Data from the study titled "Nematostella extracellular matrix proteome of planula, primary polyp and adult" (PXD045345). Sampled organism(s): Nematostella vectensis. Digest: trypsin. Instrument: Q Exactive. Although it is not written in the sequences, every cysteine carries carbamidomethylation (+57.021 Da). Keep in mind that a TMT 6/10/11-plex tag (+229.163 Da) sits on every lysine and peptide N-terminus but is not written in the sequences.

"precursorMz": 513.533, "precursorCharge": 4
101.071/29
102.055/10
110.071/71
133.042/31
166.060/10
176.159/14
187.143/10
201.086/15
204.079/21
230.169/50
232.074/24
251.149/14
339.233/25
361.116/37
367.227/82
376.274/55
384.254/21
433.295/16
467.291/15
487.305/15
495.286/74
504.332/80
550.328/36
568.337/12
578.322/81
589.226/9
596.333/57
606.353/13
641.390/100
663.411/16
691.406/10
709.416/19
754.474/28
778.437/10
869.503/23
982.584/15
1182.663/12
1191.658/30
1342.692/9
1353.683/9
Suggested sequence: HQTLCAEIDIHQK
Reliability: 0.99
Other candidates: nothing close
Mods: only the fixed ones
Elemental formula: C83[13C]8H149N23[15N]2O26S
Monoisotopic mass: 2050.1035 Da
Backbone bonds with an ion: 11 of 12
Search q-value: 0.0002
Protein match: Spectrin beta chain (NEMVEDRAFT_v1g165235, A7S1C0)
Explained peaks: 376.274 y_1 | 504.332 y_2 | 641.390 y_3 | 754.474 y_4 | 869.503 y_5 | 982.584 y_6 | 1182.663 y_8 | 1342.692 y_9 | 367.227 b_1 | 495.286 b_2 | 596.333 b_3 | 709.416 b_4 | 487.305 y_2-NH3 | 578.322 b_3-H2O | 691.406 b_4-H2O | 339.233 a_1 | 467.291 a_2 | 568.337 a_3 | 201.086 int. AE | 204.079 int. CA-CO | 232.074 int. CA | 251.149 int. IH | 361.116 int. CAE | 101.071 imm. Q | 102.055 imm. E | 110.071 imm. H | 133.042 imm. C(cam) | 230.169 whole tag